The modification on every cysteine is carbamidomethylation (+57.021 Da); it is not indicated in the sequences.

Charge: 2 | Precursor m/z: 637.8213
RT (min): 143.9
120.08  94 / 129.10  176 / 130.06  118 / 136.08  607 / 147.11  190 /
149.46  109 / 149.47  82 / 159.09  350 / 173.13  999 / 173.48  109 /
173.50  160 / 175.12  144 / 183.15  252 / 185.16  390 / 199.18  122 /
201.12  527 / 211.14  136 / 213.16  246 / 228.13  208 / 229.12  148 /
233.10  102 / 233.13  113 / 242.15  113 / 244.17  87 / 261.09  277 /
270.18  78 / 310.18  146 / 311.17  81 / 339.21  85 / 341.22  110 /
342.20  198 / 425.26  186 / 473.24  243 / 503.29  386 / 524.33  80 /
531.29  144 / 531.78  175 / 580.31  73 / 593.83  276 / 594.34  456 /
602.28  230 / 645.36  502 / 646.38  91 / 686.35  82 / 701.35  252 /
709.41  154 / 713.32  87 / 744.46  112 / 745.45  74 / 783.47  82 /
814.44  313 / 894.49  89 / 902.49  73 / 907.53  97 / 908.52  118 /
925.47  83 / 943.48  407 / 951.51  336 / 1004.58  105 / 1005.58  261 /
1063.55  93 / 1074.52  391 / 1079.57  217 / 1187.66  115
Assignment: SLMELVEYYK [0.99]
Modified residues: none
Monoisotopic mass: 1273.6264 Da
Share of listed intensity explained: 37%
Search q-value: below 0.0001
Protein match: Guanine nucleotide exchange factor VAV3 (Vav3, Q9R0C8)
Location: 738-747
Species: Mus musculus
Neutral mass: 1273.628 Da
Order not shown by the fragments: S1-L2
Marked peaks: 147.11 y1 | 310.18 y2 | 473.24 y3 | 602.28 y4 | 701.35 y5 | 814.44 y6 | 943.48 y7 | 1074.52 y8 | 201.12 b2 | 129.10 y1-H2O | 925.47 y7-H2O | 173.13 a2 | 342.20 int. ELV | 136.08 imm(Y)
Probable co-eluting peptide: VLQAGVLDNWYPLQGGQGQVHLR (4+, m/z 637.84): 175.12 y1 | 213.16 b2 | 341.22 b3 | 425.26 y3 | 524.33 y4 | 709.41 y6 | 894.49 y8 | 951.51 y9 | 1079.57 y10

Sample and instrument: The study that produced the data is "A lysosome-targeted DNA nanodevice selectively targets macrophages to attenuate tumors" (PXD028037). The sample is from Mus musculus. Proteins were proteolysed with trypsin. Instrument = Orbitrap Fusion Lumos; fragmentation = HCD.